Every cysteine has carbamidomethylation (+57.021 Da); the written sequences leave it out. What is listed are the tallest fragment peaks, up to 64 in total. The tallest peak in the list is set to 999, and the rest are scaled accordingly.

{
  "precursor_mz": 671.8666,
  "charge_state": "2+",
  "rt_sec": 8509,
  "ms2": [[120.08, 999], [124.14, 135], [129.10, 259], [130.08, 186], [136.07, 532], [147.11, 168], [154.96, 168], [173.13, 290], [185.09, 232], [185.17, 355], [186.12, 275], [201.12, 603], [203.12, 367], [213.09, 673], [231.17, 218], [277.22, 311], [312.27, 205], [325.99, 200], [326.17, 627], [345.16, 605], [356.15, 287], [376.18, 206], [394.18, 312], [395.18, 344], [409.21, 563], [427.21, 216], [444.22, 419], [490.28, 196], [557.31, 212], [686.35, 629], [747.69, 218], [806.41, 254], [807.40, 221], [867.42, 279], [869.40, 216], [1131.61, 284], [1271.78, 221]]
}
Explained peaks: y2 = 231.17; b3 = 345.16; b4 = 444.22; b5 = 557.31; b6 = 686.35; a2 = 203.12
Top candidate: MVNVLEPDITVI
Confidence: strong, 90%
Modified residues: none | Bond coverage: 5 of 11 | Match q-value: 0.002 | Protein: Transmembrane protein with metallophosphoesterase domain (TMPPE, Q6ZT21) | Position in protein: 232-243 | Cleavage: one end was not made by the enzyme | Order not shown by the fragments: M1-N3, P7-T10, V11-I12

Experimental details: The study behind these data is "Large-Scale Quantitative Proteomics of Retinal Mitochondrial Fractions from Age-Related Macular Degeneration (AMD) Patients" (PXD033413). Origin (species): Homo sapiens. Sample details: material: retinal pigment epithelium, organelle-enriched fraction; clinical group: early AMD (Minnesota Grading System stage 2). The sample was digested using trypsin. The data come from Orbitrap Fusion Lumos.